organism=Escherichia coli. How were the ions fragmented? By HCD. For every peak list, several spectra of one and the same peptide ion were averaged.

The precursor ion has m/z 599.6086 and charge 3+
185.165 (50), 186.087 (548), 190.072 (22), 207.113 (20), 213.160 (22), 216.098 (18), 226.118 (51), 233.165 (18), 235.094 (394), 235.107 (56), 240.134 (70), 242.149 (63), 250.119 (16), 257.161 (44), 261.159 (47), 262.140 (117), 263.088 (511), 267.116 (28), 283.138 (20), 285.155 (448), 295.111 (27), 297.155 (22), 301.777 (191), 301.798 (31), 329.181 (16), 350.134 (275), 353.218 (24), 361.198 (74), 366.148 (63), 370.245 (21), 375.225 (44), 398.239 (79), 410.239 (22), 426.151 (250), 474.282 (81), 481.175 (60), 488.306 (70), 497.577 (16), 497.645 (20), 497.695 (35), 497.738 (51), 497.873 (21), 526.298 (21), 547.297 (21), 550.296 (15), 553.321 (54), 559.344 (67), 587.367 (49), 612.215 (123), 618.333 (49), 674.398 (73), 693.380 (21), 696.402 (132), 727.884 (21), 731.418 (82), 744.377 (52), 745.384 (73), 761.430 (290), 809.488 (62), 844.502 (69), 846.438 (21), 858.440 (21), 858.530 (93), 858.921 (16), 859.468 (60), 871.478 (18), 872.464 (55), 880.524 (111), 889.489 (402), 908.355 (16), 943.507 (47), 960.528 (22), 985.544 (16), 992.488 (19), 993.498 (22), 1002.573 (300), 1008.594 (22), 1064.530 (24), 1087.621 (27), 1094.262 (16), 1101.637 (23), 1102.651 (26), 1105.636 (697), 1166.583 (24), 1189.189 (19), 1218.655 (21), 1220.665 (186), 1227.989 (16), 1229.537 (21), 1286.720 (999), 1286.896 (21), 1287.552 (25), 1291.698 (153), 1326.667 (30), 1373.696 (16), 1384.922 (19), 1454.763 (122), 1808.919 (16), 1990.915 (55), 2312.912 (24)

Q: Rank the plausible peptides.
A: MMY(+79.97)ADPQALHALLDK
Conf.: 99%

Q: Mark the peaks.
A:
262.140 → y2 +DK
375.225 → y3 +L
488.306 → y4 +L
559.344 → y5 +A
696.402 → y6 +H
809.488 → y7 +L
880.524 → y8 +A
1105.636 → y10 +PQ
553.321 → y10 2+
1220.665 → y11 +D
1291.698 → y12 +A
263.088 → b2 +MM
1087.621 → y10-H2O
235.094 → a2
297.155 → internal PQA
410.239 → internal PQAL
547.297 → internal PQALH
618.333 → internal PQALHA

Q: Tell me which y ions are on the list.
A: y2, y3, y4, y5, y6, y7, y8, y10, y11 and y12.

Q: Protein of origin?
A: Uroporphyrinogen decarboxylase (hemE, P29680), residues 170 to 184.

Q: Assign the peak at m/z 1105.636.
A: Peak at m/z 1105.636, assigned y10: the last 10 residues (PQALHALLDK), charge 1+.